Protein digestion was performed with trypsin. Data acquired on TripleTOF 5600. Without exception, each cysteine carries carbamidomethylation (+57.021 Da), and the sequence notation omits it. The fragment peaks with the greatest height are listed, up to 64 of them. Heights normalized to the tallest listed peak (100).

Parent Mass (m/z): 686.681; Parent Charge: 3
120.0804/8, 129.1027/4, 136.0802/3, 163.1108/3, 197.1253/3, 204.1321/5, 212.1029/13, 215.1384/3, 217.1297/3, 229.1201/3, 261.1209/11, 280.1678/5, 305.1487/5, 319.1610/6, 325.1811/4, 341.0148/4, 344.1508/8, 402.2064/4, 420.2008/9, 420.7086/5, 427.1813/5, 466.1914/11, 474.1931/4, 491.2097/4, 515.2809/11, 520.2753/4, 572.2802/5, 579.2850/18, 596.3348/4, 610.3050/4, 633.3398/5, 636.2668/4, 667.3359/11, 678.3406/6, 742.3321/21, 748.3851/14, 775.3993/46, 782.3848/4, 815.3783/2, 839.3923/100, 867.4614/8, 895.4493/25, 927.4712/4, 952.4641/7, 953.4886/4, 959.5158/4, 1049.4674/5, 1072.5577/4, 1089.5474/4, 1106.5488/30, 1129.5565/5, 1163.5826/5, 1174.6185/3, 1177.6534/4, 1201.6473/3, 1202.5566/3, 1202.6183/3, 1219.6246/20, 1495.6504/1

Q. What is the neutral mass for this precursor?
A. 2057.021 Da, calculated as (m/z − 1.00728) × 3.

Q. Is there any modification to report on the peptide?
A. Yes, the peptide is modified: oxidation on M14.

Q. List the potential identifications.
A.
1. YKLDLDFPNLPYLM(ox)DGK, very strong

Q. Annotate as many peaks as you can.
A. 120.0804 = immonium F, 129.1027 = y1-18, 204.1321 = y2, 212.1029 = internal PN, 261.1209 = internal PY, 319.1610 = y3, 420.2008 = y7^2+, 466.1914 = y4, 474.1931 = internal DFPN, 491.2097 = internal DLDF, 515.2809 = y5-64, 520.2753 = b4, 579.2850 = y5, 636.2668 = internal PYLM(ox)D, 678.3406 = y6-64, 742.3321 = y6, 748.3851 = b6, 775.3993 = y7-64, 839.3923 = y7, 867.4614 = a7, 895.4493 = b7, 952.4641 = y8, 1106.5488 = b9, 1163.5826 = y10, 1201.6473 = b10-18, 1202.6183 = b10-17, 1219.6246 = b10

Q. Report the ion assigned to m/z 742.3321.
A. Peak m/z 742.3321 -> y6: the last 6 residues (YLMDGK), charge 1+.

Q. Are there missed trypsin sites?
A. 1 missed, following K2.